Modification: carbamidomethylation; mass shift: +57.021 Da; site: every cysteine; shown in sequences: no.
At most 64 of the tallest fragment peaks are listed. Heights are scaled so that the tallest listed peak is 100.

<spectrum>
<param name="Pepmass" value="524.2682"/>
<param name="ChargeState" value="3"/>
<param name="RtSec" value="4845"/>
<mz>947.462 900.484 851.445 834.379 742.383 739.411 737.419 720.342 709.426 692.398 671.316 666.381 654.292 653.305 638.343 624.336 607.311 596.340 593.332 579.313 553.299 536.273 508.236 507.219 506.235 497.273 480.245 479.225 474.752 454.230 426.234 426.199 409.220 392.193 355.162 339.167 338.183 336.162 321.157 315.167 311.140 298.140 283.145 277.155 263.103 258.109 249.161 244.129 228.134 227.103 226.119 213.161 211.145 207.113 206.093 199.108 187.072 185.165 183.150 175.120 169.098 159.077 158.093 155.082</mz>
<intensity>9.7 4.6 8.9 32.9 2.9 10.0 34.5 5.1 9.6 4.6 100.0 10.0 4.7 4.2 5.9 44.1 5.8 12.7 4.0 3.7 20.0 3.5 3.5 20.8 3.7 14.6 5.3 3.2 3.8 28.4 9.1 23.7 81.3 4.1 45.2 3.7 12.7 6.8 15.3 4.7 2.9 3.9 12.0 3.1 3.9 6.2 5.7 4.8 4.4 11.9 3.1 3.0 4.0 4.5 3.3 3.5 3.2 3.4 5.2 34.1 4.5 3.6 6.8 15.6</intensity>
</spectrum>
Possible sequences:
1. APEQVVLYFN(+0.98)AYR (confident, 98%)
Modified residues: deamidation on N10; Molecular formula: C74H107N17O21; Intensity explained: 83%; Backbone bonds with an ion: 9 of 12; Protein's organism: Chlamydomonas reinhardtii; Observed mass: 1569.783 Da
Annotated peaks:
- y1 +R, 175.120
- y2 +Y, 338.183
- y3 +A, 409.220
- y5 +FN(+0.98), 671.316
- y5^2+, 336.162
- y6 +Y, 834.379
- y7 +L, 947.462
- b2 +AP, 169.098
- b3 +E, 298.140
- b4 +Q, 426.199
- b6 +VV, 624.336
- b7 +L, 737.419
- b8 +Y, 900.484
- y1-NH3, 158.093
- y2-NH3, 321.157
- y3-NH3, 392.193
- y4-H2O, 506.235
- y4-NH3, 507.219
- y5-NH3, 654.292
- b5-NH3, 508.236
- b6-NH3, 607.311
- a6, 596.340
- a7, 709.426
- internal-N(+0.98)A-CO, 159.077
- internal-VL-CO, 185.165
- internal-N(+0.98)A, 187.072
- internal-PE-CO, 199.108
- internal-VL, 213.161
- internal-PE, 227.103
- internal-QV, 228.134
- internal-LY-CO, 249.161
- internal-EQ, 258.109
- internal-FN(+0.98), 263.103
- internal-LY, 277.155
- internal-YF-CO, 283.145
- internal-YF, 311.140
- internal-PEQ, 355.162
- internal-PEQV, 454.230
- internal-PEQVV, 553.299
- internal-PEQVVL, 666.381

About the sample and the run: The sample was sourced from Chlamydomonas reinhardtii. Protease used: trypsin. What were the spectra measured on? Orbitrap Exploris 480.